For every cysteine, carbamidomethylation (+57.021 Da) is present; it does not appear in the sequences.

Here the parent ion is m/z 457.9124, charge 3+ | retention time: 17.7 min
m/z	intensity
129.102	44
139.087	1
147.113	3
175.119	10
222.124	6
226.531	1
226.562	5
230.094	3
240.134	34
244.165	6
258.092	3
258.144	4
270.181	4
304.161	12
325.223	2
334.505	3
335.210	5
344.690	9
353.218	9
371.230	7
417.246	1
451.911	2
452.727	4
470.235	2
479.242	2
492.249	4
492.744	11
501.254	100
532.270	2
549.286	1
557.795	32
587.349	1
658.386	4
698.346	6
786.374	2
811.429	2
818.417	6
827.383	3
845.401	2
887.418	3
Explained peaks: 175.119 is y1; 240.134 is b2-H2O; 258.144 is b2; 304.161 is y2; 334.505 is y8³⁺; 344.690 is y5²⁺; 353.218 is b3-H2O; 371.230 is b3; 451.911 is p-H2O³⁺; 452.727 is y7²⁺; 470.235 is int PTDR; 492.249 is y8-H2O²⁺; 492.744 is y8-NH3²⁺; 501.254 is y8²⁺; 532.270 is y4; 549.286 is y9-NH3²⁺; 557.795 is y9²⁺; 698.346 is int PTDRVE; 786.374 is y6-NH3; 887.418 is y7-NH3
Proposed sequence: EKIPTDRVEER
Confidence: near certain, 99%
Modified residues: none; Bonds covered: 7 of 10; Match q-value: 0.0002; Protein: L-asparaginase/GlutRNAGln amidotransferase subunit D (Ferpe_1903, H9UEK9); Residues: 205-215; Observed mass: 1370.715 Da; Order taken from the database: E1-K2, T5-D6, V8-E9

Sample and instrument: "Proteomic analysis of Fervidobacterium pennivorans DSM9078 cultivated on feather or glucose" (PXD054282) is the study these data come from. The sample is from Fervidobacterium pennivorans DSM 9078. Peptides were produced with trypsin as the protease. The instrument in this experiment was Orbitrap Exploris 480.